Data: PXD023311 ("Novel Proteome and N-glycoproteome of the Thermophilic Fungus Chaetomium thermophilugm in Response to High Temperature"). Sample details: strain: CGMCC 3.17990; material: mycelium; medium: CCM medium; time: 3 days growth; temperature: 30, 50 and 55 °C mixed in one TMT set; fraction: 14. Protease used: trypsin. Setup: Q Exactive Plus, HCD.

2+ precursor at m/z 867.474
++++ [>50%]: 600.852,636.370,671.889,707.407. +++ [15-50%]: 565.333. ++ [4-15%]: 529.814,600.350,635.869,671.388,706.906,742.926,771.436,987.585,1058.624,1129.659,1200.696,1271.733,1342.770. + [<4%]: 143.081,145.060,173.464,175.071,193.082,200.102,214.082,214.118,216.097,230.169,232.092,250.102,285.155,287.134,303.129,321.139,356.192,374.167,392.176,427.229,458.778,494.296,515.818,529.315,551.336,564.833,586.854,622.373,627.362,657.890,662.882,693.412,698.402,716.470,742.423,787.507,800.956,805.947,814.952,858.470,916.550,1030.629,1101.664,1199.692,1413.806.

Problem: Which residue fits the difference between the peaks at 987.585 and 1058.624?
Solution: Observed 71.039, residue mass 71.037, matched to alanine (A).

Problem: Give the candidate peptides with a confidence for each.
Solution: (tmt)-EK(tmt)AEAAAAAAAAGSS (near certain, 99%)

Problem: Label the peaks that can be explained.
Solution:
143.08 → int(AA)
145.06 → int(GS)
175.07 → y2-H2O+
193.08 → y2+
200.10 → int(AAG)
214.12 → int(AAA)
216.10 → int(AGS)
230.17 → whole tag
232.09 → y3-H2O+
250.10 → y3+
285.16 → int(AAAA)
287.13 → int(AAGS)
303.13 → y4-H2O+
321.14 → y4+
374.17 → y5-H2O+
392.18 → y5+
565.33 → b7++
600.85 → b8++
627.36 → b9-H2O++
636.37 → b9++
662.88 → b10-H2O++
671.89 → b10++
698.40 → b11-H2O++
707.41 → b11++
716.47 → b2+
742.93 → b12++
771.44 → b13++
787.51 → b3+
805.95 → b14-H2O++
814.95 → b14++
858.47 → precursor-H2O++
916.55 → b4+
987.59 → b5+
1030.63 → a6+
1058.62 → b6+
1101.66 → a7+
1129.66 → b7+
1200.70 → b8+
1271.73 → b9+
1342.77 → b10+
1413.81 → b11+

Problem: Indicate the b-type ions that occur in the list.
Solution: b2, b3, b4, b5, b6, b7, b8, b9, b10, b11, b12, b13 and b14.